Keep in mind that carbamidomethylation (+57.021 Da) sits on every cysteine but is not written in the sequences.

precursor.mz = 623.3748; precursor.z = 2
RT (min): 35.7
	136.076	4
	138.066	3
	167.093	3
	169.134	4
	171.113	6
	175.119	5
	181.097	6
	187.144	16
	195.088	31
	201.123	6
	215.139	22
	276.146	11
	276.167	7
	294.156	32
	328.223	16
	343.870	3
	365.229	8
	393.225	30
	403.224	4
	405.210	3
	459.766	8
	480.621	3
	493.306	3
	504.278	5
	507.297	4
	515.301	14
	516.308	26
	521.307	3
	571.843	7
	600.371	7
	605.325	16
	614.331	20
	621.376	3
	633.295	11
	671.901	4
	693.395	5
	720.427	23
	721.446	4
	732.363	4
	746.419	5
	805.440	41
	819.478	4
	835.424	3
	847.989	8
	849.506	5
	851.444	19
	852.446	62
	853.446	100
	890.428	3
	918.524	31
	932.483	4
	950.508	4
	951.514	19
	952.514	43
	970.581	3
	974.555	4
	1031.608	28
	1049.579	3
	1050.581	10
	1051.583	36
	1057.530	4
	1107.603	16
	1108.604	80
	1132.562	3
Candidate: TLLIK(+72.02)TVETR [75%]
Measured neutral mass: 1244.735 Da
Fragment ions:
- 175.119: y1 +R
- 276.167: y2 +T
- 405.210: y3 +E
- 504.278: y4 +V
- 605.325: y5 +T
- 805.440: y6 +K(+72.02)
- 403.224: y6(2+)
- 918.524: y7 +I
- 459.766: y7(2+)
- 1031.608: y8 +L
- 516.308: y8(2+)
- 215.139: b2 +TL
- 328.223: b3 +L
- 970.581: b8
- 187.144: a2

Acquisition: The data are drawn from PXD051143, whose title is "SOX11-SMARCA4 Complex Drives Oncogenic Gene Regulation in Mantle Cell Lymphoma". The sample derives from Homo sapiens. Recorded for this sample: strain: JVM2; material: nuclear protein extract; genotype: BioID2 only (control); treatment: doxycycline 0.1 ug/mL and biotin 50 uM; time: 24 h; extract: streptavidin pull-down of biotinylated proteins. The enzyme used for digestion was trypsin. MS instrument: Orbitrap Fusion Lumos | fragmentation: HCD.